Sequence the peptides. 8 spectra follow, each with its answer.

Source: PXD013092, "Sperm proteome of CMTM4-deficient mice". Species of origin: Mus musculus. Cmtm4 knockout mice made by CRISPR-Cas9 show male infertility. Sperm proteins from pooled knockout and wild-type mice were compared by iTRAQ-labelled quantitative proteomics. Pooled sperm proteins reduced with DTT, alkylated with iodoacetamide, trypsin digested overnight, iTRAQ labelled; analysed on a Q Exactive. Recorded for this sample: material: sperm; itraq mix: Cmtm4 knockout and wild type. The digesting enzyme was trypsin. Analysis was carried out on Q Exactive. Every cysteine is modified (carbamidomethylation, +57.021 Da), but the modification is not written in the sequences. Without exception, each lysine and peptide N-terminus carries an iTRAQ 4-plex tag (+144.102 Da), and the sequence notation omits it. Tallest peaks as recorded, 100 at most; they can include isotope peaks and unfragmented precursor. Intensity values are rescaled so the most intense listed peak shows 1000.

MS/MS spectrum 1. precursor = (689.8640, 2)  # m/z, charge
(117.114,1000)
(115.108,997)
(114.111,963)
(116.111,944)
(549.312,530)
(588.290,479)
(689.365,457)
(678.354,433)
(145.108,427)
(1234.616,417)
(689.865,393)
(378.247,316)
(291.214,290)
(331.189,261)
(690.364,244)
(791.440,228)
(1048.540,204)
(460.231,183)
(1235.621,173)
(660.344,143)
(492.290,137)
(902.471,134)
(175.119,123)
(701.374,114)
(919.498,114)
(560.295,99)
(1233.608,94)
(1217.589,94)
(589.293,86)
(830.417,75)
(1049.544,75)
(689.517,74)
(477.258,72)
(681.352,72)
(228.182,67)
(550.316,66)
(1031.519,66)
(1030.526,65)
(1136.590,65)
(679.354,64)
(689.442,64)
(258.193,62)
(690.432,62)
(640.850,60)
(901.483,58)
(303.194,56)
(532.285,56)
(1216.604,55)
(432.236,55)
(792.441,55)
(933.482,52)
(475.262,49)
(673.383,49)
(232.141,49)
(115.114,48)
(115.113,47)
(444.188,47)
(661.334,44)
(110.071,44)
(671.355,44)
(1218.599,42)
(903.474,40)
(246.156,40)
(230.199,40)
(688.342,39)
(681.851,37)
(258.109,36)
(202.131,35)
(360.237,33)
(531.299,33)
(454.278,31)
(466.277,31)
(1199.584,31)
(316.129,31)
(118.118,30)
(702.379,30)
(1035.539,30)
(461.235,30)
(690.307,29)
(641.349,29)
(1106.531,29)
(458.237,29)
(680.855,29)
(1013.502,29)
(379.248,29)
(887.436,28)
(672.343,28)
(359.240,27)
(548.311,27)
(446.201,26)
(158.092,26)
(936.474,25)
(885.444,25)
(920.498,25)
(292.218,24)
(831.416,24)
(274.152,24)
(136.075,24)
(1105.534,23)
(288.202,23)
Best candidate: WEQIEGNSK
Confidence: 99%
Explained intensity: 77% | Source protein: Polypeptide N-acetylgalactosaminyltransferase 2 (Galnt2, Q6PB93)
Annotation:
291.214,y1+ +K
378.247,y2+ +S
492.290,y3+ +N
549.312,y4+ +G
678.354,y5+ +E
791.440,y6+ +I
919.498,y7+ +Q
1048.540,y8+ +E
331.189,b1+ +W
460.231,b2+ +E
588.290,b3+ +Q
701.374,b4+ +I
830.417,b5+ +E
887.436,b6+ +G
360.237,y2-H2O+
475.262,y3-NH3+
531.299,y4-H2O+
532.285,y4-NH3+
660.344,y5-H2O+
661.334,y5-NH3+
901.483,y7-H2O+
902.471,y7-NH3+
1030.526,y8-H2O+
1031.519,y8-NH3+
303.194,a1+
432.236,a2+
560.295,a3+
673.383,a4+
680.855,precursor-H2O++
681.352,precursor-NH3++
689.865,precursor++
258.109,internal EQ
145.108,whole tag
114.111,reporter ion
115.108,reporter ion
115.113,reporter ion
115.114,reporter ion
116.111,reporter ion
117.114,reporter ion
118.118,reporter ion isotope
292.218,y1+ isotope
379.248,y2+ isotope
461.235,b2+ isotope
550.316,y4+ isotope
589.293,b3+ isotope
679.354,y5+ isotope
681.851,precursor-NH3++ isotope
690.364,precursor++ isotope
702.379,b4+ isotope
792.441,y6+ isotope
831.416,b5+ isotope
903.474,y7-NH3+ isotope
920.498,y7+ isotope
1049.544,y8+ isotope

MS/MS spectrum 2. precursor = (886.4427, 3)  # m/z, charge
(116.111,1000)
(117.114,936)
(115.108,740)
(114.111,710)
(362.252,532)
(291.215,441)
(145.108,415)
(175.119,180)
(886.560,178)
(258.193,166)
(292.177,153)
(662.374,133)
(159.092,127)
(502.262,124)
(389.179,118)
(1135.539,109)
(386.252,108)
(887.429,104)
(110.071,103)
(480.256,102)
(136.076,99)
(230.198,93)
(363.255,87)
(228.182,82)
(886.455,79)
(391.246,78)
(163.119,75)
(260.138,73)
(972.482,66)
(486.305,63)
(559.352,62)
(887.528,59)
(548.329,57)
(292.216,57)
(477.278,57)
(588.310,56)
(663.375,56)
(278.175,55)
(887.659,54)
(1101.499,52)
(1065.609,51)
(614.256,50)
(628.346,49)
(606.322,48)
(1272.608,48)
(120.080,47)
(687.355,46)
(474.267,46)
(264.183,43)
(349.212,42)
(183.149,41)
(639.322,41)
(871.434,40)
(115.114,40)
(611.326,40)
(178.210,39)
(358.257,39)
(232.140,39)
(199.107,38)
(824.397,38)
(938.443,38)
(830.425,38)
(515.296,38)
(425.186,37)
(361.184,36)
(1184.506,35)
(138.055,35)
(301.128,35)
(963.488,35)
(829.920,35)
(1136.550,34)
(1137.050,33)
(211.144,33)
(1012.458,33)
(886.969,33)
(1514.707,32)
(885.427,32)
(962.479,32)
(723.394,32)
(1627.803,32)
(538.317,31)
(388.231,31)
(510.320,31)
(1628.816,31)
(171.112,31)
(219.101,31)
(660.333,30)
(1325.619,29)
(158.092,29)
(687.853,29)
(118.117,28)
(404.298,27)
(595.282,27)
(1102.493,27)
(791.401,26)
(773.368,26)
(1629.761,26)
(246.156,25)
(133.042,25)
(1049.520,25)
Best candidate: LQPTWNDLGDKYNSMEDAK
Confidence: 99%
Explained intensity: 62% | Source protein: Thioredoxin domain-containing protein 5 (Txndc5, Q91W90)
Annotation:
291.215,y1+ +K
362.252,y2+ +A
477.278,y3+ +D
606.322,y4+ +E
824.397,y6+ +SM
938.443,y7+ +N
1101.499,y8+ +Y
687.355,y9++ +K
773.368,y11++ +GD
829.920,y12++ +L
258.193,b1+ +L
386.252,b2+ +Q
588.310,y4-H2O+
230.198,a1+
358.257,a2+
614.256,internal PTWND
136.076,imm(Y)
159.092,imm(W)
145.108,whole tag
114.111,reporter ion
115.108,reporter ion
115.114,reporter ion
116.111,reporter ion
117.114,reporter ion
118.117,reporter ion isotope
292.216,y1+ isotope
363.255,y2+ isotope
687.853,y9++ isotope
830.425,y12++ isotope
1102.493,y8+ isotope

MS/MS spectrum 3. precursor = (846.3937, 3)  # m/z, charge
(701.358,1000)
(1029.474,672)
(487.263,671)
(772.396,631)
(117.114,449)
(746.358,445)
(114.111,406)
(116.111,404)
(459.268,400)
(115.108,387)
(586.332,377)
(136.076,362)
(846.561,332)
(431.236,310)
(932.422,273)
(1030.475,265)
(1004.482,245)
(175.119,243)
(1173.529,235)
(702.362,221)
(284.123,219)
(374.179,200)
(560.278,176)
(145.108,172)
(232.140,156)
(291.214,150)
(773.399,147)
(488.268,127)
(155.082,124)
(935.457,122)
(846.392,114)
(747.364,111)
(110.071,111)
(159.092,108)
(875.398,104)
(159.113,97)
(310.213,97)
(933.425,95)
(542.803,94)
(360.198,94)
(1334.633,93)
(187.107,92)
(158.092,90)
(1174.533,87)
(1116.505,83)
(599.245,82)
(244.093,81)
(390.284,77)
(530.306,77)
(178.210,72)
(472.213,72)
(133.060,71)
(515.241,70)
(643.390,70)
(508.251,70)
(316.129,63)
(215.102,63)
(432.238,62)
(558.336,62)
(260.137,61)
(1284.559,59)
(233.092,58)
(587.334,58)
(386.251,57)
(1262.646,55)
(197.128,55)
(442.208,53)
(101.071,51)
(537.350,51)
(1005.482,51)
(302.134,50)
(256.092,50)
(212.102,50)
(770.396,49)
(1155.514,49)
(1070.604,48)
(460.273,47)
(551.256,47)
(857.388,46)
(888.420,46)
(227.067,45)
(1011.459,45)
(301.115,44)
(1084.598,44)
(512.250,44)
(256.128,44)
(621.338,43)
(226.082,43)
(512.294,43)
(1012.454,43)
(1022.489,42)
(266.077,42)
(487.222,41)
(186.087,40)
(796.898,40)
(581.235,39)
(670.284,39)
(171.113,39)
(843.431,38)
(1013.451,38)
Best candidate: DNLVDAYSVDQGSPGEWEAQGR
Confidence: 99%
Explained intensity: 82% | Source protein: Sulfhydryl oxidase 2 (Qsox2, Q3TMX7)
Annotation:
175.119,y1+ +R
232.140,y2+ +G
360.198,y3+ +Q
431.236,y4+ +A
560.278,y5+ +E
746.358,y6+ +W
875.398,y7+ +E
932.422,y8+ +G
1029.474,y9+ +P
515.241,y9++
1116.505,y10+ +S
1173.529,y11+ +G
260.137,b1+ +D
374.179,b2+ +N
487.263,b3+ +L
586.332,b4+ +V
701.358,b5+ +D
772.396,b6+ +A
935.457,b7+ +Y
1022.489,b8+ +S
158.092,y1-NH3+
857.388,y7-H2O+
1011.459,y9-H2O+
1155.514,y11-H2O+
1284.559,y12-NH3+
1004.482,b8-H2O+
459.268,a3+
558.336,a4+
846.392,precursor+++
155.082,internal PG
159.113,internal SV-CO
186.087,internal QG
187.107,internal SV
215.102,internal VD
244.093,internal DQ
284.123,internal PGE
301.115,internal DQG
302.134,internal SVD
316.129,internal EW
599.245,internal PGEWE
670.284,internal PGEWEA
101.071,imm(Q)
136.076,imm(Y)
159.092,imm(W)
145.108,whole tag
114.111,reporter ion
115.108,reporter ion
116.111,reporter ion
117.114,reporter ion
432.238,y4+ isotope
460.273,a3+ isotope
488.268,b3+ isotope
587.334,b4+ isotope
702.362,b5+ isotope
747.364,y6+ isotope
773.399,b6+ isotope
933.425,y8+ isotope
1005.482,b8-H2O+ isotope
1012.454,y9-H2O+ isotope
1013.451,y9-H2O+ 2nd isotope
1030.475,y9+ isotope
1174.533,y11+ isotope

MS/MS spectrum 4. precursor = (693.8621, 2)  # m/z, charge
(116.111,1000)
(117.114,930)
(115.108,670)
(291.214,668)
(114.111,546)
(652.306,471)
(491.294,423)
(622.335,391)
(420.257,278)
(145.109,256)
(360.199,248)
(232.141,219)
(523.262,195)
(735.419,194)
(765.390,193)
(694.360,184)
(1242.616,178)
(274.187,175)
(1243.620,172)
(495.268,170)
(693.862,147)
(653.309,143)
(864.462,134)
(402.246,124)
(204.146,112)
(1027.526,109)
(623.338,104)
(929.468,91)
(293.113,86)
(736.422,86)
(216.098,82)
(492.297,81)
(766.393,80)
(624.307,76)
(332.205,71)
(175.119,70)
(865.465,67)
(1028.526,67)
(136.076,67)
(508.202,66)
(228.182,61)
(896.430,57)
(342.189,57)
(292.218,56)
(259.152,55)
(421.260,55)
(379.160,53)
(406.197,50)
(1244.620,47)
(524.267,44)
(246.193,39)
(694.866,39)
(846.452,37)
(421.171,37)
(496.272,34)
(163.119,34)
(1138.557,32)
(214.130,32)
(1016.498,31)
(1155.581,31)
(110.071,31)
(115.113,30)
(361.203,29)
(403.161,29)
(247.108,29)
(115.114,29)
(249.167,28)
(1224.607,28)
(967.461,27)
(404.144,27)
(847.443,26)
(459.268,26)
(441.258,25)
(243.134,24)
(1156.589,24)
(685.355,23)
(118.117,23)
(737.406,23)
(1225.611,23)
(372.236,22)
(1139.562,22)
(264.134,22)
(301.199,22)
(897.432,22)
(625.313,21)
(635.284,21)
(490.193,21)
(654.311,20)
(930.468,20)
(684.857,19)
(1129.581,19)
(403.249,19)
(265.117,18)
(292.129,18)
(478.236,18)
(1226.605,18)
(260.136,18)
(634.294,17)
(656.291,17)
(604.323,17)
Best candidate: SQYEIMAEK
Confidence: 99%
Explained intensity: 87% | Source protein: Keratin, type I cytoskeletal 19 (Krt19, P19001)
Annotation:
291.214,y1+ +K
420.257,y2+ +E
491.294,y3+ +A
622.335,y4+ +M
735.419,y5+ +I
864.462,y6+ +E
1027.526,y7+ +Y
1155.581,y8+ +Q
232.141,b1+ +S
360.199,b2+ +Q
523.262,b3+ +Y
652.306,b4+ +E
765.390,b5+ +I
896.430,b6+ +M
967.461,b7+ +A
274.187,y1-NH3+
402.246,y2-H2O+
604.323,y4-H2O+
846.452,y6-H2O+
1138.557,y8-NH3+
342.189,b2-H2O+
634.294,b4-H2O+
635.284,b4-NH3+
204.146,a1+
332.205,a2+
495.268,a3+
624.307,a4+
684.857,precursor-H2O++
685.355,precursor-NH3++
693.862,precursor++
243.134,internal EI
264.134,internal QY-CO
265.117,internal YE-CO
292.129,internal QY
293.113,internal YE
403.161,internal QYE-H2O
406.197,internal YEI
421.171,internal QYE
136.076,imm(Y)
145.109,whole tag
114.111,reporter ion
115.108,reporter ion
115.113,reporter ion
115.114,reporter ion
116.111,reporter ion
117.114,reporter ion
118.117,reporter ion isotope
292.218,y1+ isotope
361.203,b2+ isotope
403.249,y2-H2O+ isotope
421.260,y2+ isotope
492.297,y3+ isotope
496.272,a3+ isotope
524.267,b3+ isotope
623.338,y4+ isotope
625.313,a4+ isotope
653.309,b4+ isotope
654.311,b4+ 2nd isotope
694.360,precursor++ isotope
694.866,precursor++ 2nd isotope
736.422,y5+ isotope
766.393,b5+ isotope
865.465,y6+ isotope
897.432,b6+ isotope
1028.526,y7+ isotope
1139.562,y8-NH3+ isotope
1156.589,y8+ isotope

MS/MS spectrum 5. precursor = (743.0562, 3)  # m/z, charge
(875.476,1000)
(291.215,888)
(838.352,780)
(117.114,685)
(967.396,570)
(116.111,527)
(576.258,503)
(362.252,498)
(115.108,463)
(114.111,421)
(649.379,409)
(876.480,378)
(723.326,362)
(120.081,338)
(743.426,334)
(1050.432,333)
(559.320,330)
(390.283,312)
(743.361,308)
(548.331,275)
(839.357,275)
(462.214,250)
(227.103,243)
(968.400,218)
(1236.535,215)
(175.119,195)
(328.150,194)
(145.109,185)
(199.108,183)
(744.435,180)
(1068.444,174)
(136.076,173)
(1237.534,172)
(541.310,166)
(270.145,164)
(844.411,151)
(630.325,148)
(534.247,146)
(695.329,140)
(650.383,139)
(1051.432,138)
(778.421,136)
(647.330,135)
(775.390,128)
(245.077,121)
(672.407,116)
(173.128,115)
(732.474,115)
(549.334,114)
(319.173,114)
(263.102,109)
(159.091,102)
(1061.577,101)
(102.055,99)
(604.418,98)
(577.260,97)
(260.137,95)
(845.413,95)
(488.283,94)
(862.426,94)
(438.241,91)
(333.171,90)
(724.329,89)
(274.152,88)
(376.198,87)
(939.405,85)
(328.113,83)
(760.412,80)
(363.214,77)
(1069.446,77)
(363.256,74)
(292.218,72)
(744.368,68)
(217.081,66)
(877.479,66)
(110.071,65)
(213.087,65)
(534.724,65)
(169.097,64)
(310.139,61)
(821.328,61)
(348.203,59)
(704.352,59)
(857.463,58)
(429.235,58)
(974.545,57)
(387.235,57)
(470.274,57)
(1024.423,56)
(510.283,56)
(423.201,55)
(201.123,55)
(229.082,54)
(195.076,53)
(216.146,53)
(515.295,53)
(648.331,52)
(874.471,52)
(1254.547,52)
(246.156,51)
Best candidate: NM[Oxidation]QIGASLFDEEGATIVK
Confidence: 99%
Explained intensity: 28% | Source protein: Phosphoglycerate kinase 2 (Pgk2, P09041)
Annotation:
291.215,y1+ +K
390.283,y2+ +V
604.418,y4+ +TI
732.474,y6+ +GA
534.247,b3+ +NM[Oxidation]Q
647.330,b4+ +I
704.352,b5+ +G
775.390,b6+ +A
862.426,b7+ +S
844.411,b7-H2O+
102.055,imm(E)
120.081,imm(F)
145.109,whole tag
114.111,reporter ion
115.108,reporter ion
116.111,reporter ion
117.114,reporter ion
292.218,y1+ isotope
648.331,b4+ isotope
845.413,b7-H2O+ isotope

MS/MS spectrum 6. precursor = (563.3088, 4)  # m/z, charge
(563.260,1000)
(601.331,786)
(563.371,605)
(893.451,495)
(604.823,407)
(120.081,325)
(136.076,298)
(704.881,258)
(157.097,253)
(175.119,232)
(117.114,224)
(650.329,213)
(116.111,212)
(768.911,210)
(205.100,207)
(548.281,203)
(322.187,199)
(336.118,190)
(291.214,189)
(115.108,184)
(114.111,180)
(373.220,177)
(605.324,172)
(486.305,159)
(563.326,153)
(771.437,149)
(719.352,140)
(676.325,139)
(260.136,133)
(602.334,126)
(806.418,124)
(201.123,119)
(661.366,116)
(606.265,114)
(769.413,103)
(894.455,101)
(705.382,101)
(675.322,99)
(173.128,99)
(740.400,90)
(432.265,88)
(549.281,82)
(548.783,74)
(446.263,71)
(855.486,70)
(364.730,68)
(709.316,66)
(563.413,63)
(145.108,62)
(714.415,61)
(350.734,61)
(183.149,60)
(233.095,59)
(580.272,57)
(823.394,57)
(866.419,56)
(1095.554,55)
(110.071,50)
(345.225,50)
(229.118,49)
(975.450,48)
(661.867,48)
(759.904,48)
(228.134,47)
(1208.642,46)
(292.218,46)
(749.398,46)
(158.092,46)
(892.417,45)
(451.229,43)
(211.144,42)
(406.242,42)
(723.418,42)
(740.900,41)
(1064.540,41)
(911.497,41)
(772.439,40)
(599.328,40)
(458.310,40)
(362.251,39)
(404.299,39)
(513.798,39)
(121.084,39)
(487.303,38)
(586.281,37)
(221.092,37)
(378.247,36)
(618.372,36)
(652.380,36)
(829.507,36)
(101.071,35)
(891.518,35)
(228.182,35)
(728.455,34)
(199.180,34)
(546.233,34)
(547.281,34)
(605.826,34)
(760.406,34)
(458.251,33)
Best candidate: DILDIGASILNKEEEFR
Confidence: 99%
Explained intensity: 50% | Source protein: Uncharacterized protein C6orf163 homolog (Gm136, Q3V037)
Annotation:
175.119,y1+ +R
322.187,y2+ +F
451.229,y3+ +E
580.272,y4+ +E
709.316,y5+ +E
1095.554,y7+ +NK
548.281,y7++
1208.642,y8+ +L
604.823,y8++
661.366,y9++ +I
704.881,y10++ +S
740.400,y11++ +A
768.911,y12++ +G
260.136,b1+ +D
373.220,b2+ +I
486.305,b3+ +L
601.331,b4+ +D
714.415,b5+ +I
771.437,b6+ +G
158.092,y1-NH3+
759.904,y12-H2O++
911.497,b8-H2O+
345.225,a2+
458.310,a3+
173.128,internal SI-CO
201.123,internal SI
228.134,internal LN
229.118,internal LD
120.081,imm(F)
145.108,whole tag
114.111,reporter ion
115.108,reporter ion
116.111,reporter ion
117.114,reporter ion
121.084,imm(F) isotope
548.783,y7++ isotope
549.281,y7++ 2nd isotope
602.334,b4+ isotope
605.324,y8++ isotope
605.826,y8++ 2nd isotope
661.867,y9++ isotope
705.382,y10++ isotope
740.900,y11++ isotope
760.406,y12-H2O++ isotope
769.413,y12++ isotope
772.439,b6+ isotope

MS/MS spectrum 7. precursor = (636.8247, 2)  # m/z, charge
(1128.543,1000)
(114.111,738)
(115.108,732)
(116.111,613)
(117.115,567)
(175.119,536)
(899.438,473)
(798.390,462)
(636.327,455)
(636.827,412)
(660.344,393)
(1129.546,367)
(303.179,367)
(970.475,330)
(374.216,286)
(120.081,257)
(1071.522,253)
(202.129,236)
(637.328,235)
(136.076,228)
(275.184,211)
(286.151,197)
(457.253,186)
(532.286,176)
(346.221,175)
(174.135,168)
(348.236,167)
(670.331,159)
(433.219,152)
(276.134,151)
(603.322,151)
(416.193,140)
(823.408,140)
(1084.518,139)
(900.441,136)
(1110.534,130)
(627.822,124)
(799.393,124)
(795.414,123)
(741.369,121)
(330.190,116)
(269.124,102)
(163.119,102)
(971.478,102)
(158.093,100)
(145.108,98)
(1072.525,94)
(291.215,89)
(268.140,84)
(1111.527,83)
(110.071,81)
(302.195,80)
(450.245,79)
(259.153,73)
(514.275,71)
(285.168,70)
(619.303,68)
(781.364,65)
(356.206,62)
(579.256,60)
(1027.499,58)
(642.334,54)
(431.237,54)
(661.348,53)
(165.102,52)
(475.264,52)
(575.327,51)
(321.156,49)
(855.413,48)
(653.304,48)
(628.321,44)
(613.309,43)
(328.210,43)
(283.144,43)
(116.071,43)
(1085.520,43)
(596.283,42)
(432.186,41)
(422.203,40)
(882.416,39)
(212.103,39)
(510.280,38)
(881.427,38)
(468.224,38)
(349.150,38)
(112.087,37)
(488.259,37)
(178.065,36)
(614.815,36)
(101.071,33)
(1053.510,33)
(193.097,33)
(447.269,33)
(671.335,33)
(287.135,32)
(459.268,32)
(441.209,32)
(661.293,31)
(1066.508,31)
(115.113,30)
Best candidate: GTATGAGYFQR
Confidence: 99%
Explained intensity: 72% | Source protein: Transmembrane protein 254 (Tmem254, P0DN89)
Annotation:
175.119,y1+ +R
450.245,y3+ +FQ
613.309,y4+ +Y
670.331,y5+ +G
741.369,y6+ +A
798.390,y7+ +G
899.438,y8+ +T
1071.522,y10+ +TA
202.129,b1+ +G
303.179,b2+ +T
374.216,b3+ +A
475.264,b4+ +T
532.286,b5+ +G
603.322,b6+ +A
660.344,b7+ +G
823.408,b8+ +Y
970.475,b9+ +F
158.093,y1-NH3+
286.151,y2-NH3+
433.219,y3-NH3+
596.283,y4-NH3+
653.304,y5-NH3+
781.364,y7-NH3+
881.427,y8-H2O+
882.416,y8-NH3+
1053.510,y10-H2O+
285.168,b2-H2O+
356.206,b3-H2O+
457.253,b4-H2O+
514.275,b5-H2O+
642.334,b7-H2O+
174.135,a1+
275.184,a2+
346.221,a3+
447.269,a4+
575.327,a6+
795.414,a8+
627.822,precursor-H2O++
636.827,precursor++
276.134,internal FQ
287.135,internal TGAG
349.150,internal GAGY
101.071,imm(Q)
112.087,imm(R-NH3)
120.081,imm(F)
136.076,imm(Y)
145.108,whole tag
114.111,reporter ion
115.108,reporter ion
115.113,reporter ion
116.111,reporter ion
117.115,reporter ion
628.321,precursor-H2O++ isotope
637.328,precursor++ isotope
661.348,b7+ isotope
671.335,y5+ isotope
799.393,y7+ isotope
900.441,y8+ isotope
971.478,b9+ isotope
1072.525,y10+ isotope

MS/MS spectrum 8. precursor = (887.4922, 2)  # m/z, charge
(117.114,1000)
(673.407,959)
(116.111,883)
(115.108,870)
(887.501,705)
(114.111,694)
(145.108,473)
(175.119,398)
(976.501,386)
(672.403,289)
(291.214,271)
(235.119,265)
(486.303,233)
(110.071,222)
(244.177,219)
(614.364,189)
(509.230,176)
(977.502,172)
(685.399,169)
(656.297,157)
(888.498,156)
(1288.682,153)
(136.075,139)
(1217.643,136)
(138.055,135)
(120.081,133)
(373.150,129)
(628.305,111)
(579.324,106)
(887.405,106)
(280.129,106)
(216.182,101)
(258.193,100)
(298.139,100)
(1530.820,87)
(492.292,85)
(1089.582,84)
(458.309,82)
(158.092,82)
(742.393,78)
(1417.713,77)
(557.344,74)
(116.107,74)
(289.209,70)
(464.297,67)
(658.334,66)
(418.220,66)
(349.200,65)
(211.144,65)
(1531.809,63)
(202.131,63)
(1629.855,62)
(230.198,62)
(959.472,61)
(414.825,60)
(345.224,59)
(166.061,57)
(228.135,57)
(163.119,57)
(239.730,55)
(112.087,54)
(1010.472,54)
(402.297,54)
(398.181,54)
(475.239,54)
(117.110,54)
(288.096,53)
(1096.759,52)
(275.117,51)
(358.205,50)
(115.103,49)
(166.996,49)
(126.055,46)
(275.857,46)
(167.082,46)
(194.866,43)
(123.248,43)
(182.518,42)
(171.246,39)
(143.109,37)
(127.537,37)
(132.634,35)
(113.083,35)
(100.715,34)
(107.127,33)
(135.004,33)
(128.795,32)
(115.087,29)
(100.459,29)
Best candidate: VLEAGALPHYFLSGR
Confidence: 98%
Explained intensity: 57% | Source protein: Transmembrane protein 102 (Tmem102, Q3UPR7)
Annotation:
175.119,y1+ +R
579.324,y5+
742.393,y6+ +Y
976.501,y8+ +PH
1089.582,y9+ +L
1217.643,y11+ +GA
1288.682,y12+ +A
1417.713,y13+ +E
1530.820,y14+ +L
244.177,b1+ +V
486.303,b3+ +LE
557.344,b4+ +A
614.364,b5+ +G
685.399,b6+ +A
158.092,y1-NH3+
959.472,y8-NH3+
216.182,a1+
458.309,a3+
398.181,internal PHY
658.334,internal PHYFL
110.071,imm(H)
112.087,imm(R-NH3)
120.081,imm(F)
136.075,imm(Y)
145.108,whole tag
114.111,reporter ion
115.103,reporter ion
115.108,reporter ion
116.107,reporter ion
116.111,reporter ion
117.110,reporter ion
117.114,reporter ion
977.502,y8+ isotope